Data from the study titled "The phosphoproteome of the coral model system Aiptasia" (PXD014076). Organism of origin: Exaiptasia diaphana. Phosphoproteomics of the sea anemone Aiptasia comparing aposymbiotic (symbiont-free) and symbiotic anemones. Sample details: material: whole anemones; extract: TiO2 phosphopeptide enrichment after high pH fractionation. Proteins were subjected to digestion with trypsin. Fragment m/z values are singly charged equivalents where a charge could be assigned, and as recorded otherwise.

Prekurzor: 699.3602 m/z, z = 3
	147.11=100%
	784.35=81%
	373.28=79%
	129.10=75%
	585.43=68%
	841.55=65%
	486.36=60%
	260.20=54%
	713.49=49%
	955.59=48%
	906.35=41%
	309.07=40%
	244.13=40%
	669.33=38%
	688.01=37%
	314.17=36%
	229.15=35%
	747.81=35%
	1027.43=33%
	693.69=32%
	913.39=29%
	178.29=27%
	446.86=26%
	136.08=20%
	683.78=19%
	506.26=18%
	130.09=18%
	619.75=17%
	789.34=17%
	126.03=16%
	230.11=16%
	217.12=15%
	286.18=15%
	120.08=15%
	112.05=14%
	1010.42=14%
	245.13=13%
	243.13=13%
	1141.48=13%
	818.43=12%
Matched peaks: 120.08 is Imm-F, 129.10 is y1-H2O+, 130.09 is y1-NH3+, 136.08 is Imm-Y, 147.11 is y1+, 260.20 is y2+, 373.28 is y3+, 486.36 is y4+, 506.26 is b4+, 585.43 is y5+, 619.75 is b10-NH3++, 669.33 is b5+, 683.78 is b11-NH3++, 693.69 is parent-NH3+++, 713.49 is y6+, 747.81 is b12-NH3++, 784.35 is b6+, 841.55 is y7+, 913.39 is b7+, 955.59 is y8+, 1027.43 is b8+, 1141.48 is b9+
ID: KTEFYDENNNQQVILLK 0.99
Mods: none
Calculated monoisotopic mass: 2095.0586 Da
Share of listed intensity explained: 69%